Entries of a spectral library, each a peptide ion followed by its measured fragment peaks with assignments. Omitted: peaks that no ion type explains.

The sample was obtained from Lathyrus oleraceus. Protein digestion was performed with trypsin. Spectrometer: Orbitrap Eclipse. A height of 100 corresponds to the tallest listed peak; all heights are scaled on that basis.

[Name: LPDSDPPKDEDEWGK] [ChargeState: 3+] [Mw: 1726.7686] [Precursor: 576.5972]
129.102[16] y1-H2O, 130.086[5] y1-NH3, 147.113[6] y1, 159.091[4] immonium W, 183.149[3] a2
185.092[4] int. PD-CO, 186.124[4] y2-H2O, 187.108[2] y2-NH3, 204.135[9] y2, 211.144[2] b2
213.087[8] int. PD, 226.155[2] int. PK, 300.120[3] int. PDS, 323.210[2] int. PPK, 390.215[7] y3
415.148[39] int. PDSD, 438.237[3] int. DPPK, 501.252[2] y4-H2O, 503.729[2] y8++, 510.222[3] b5-H2O
512.203[3] int. PDSDP, 519.261[5] y4, 528.233[9] b5, 538.906[22] y14+++, 552.258[11] y9++
567.280[2] int. PPKDE, 591.777[3] y10-H2O++, 600.784[100] y10++, 634.290[3] y5, 682.307[5] int. PPKDED
701.812[8] y12++, 750.327[2] y13-H2O++, 759.329[19] y13++, 763.331[5] y6, 798.852[1] y14-H2O++
807.855[27] y14++, 878.357[11] y7, 1006.459[5] y8, 1103.509[11] y9, 1182.546[1] y10-H2O
1200.561[15] y10
$$$$
Confidence: firm, 99%

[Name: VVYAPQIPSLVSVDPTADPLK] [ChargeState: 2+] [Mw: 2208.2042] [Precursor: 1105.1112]
129.101[6] y1-H2O, 130.086[4] y1-NH3, 136.075[23] immonium Y, 147.112[4] y1, 171.149[15] a2
199.144[21] b2, 297.156[7] int. APQ, 334.174[6] int. VYA, 339.203[64] int. PQI, 357.249[27] y3
362.208[35] b3, 385.172[4] int. DPTA, 397.245[7] int. PSLV, 405.251[6] a4, 410.241[10] int. APQI
433.245[20] b4, 658.357[12] b6, 741.415[89] y7, 743.447[4] a7, 771.441[10] b7
856.439[15] y8, 888.988[5] y17++, 955.511[6] b9, 1042.539[25] y10, 1141.604[15] y11
1420.742[6] y14-H2O, 1421.752[10] y14-NH3, 1438.780[100] y14, 1551.858[6] y15, 1552.874[11] y15 13C
1776.998[8] y17
$$$$
Confidence: firm, 99%

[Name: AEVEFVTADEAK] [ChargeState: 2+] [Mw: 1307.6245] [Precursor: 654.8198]
102.055[8] immonium E, 120.081[22] immonium F, 129.102[15] y1-H2O, 130.086[5] y1-NH3, 147.113[8] y1
173.092[61] a2, 201.087[86] b2, 201.123[26] y2-NH3, 211.108[3] int. EV-H2O, 218.150[13] y2
219.150[7] int. FV-CO, 229.119[31] int. EV, 245.077[3] int. DE, 247.144[3] int. FV, 249.125[3] int. EF-CO
272.162[2] a3, 277.119[6] int. EF, 282.146[3] b3-H2O, 288.120[7] int. TAD, 300.156[26] b3
316.115[6] int. ADE, 329.183[9] y3-H2O, 347.193[11] y3, 376.188[13] int. VEF, 401.206[4] a4
411.188[2] b4-H2O, 417.163[6] int. TADE, 429.200[13] b4, 462.221[17] y4, 533.258[25] y5
548.275[5] a5, 576.270[6] b5, 616.294[3] y6-H2O, 634.306[80] y6, 645.822[3] precursor-H2O++
715.363[4] y7-H2O, 733.375[62] y7, 862.426[4] y8-H2O, 880.443[100] y8, 991.474[14] y9-H2O
1009.485[70] y9, 1108.552[30] y10
$$$$
Confidence: firm, 99%

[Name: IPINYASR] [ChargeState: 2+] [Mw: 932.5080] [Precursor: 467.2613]
86.096[39] immonium L/I, 136.076[4] immonium Y, 158.093[1] y1-NH3, 175.119[10] y1, 183.149[60] a2
211.144[23] b2, 228.134[2] int. IN, 235.108[5] int. YA, 245.125[2] y2-NH3, 250.117[2] int. NY-CO
262.151[3] y2, 278.113[2] int. NY, 325.188[8] int. PIN, 333.189[9] y3, 349.152[2] int. NYA
402.206[6] y7-NH3++, 410.720[73] y7++, 458.750[2] precursor-NH3++, 496.252[17] y4, 592.288[4] y5-H2O
593.267[7] y5-NH3, 610.295[100] y5, 706.351[2] y6-NH3, 723.378[57] y6, 803.398[2] y7-NH3
820.431[41] y7
$$$$
Confidence: firm, 99%

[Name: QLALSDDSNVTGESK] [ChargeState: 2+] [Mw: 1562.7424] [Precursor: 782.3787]
129.101[12] y1-H2O, 130.085[4] y1-NH3, 131.081[5] int. TG-CO, 147.113[6] y1, 159.076[7] int. TG
173.128[4] int. LS-CO, 201.123[5] int. LS, 214.155[46] a2, 224.139[12] b2-H2O, 225.123[8] b2-NH3
234.144[19] y2, 242.149[29] b2, 258.144[6] int. VTG, 288.119[14] int. TGE, 295.176[17] b3-H2O
296.160[12] b3-NH3, 313.187[36] b3, 387.186[8] int. ALSD, 408.263[9] b4-H2O, 409.243[5] b4-NH3
420.209[22] y4, 496.274[5] b5-NH3, 521.256[42] y5, 620.325[13] y6, 725.346[6] b7-H2O
734.366[10] y7, 773.374[67] precursor-H2O++, 821.400[23] y8, 926.426[7] b9-H2O, 936.425[27] y9
1051.452[37] y10, 1126.537[4] b11-H2O, 1138.485[100] y11, 1233.563[6] y12-H2O, 1251.570[37] y12
1312.591[5] b13-H2O, 1322.607[46] y13
$$$$
Confidence: firm, 99%

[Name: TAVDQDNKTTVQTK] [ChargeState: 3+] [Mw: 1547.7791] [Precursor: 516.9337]
101.071[12] immonium Q, 129.102[36] y1-H2O, 130.086[10] y1-NH3, 145.097[95] a2, 147.113[16] y1
173.092[36] b2, 187.108[3] int. VD-CO, 202.082[3] int. DN-CO, 215.103[3] int. VD, 230.078[6] int. DN
230.115[3] int. QT, 230.150[5] y2-H2O, 244.093[10] int. DQ, 248.161[21] y2, 272.160[4] b3
343.161[3] int. VDQ, 358.210[7] y3-H2O, 359.120[6] int. DQD, 359.193[9] y3-NH3, 376.220[10] y3
460.263[7] y8++, 475.288[8] y4, 572.803[14] y10-H2O++, 573.298[23] y10-NH3++, 576.337[15] y5
581.809[24] y10++, 630.318[9] y11-H2O++, 630.810[12] y11-NH3++, 639.323[66] y11++, 677.384[31] y6
679.851[8] y12-H2O++, 680.344[9] y12-NH3++, 688.857[100] y12++, 715.363[3] y13-H2O++, 715.867[3] y13-NH3++
724.375[27] y13++, 805.475[9] y7, 919.510[10] y8, 1034.549[13] y9, 1277.630[5] y11
$$$$
Confidence: firm, 99%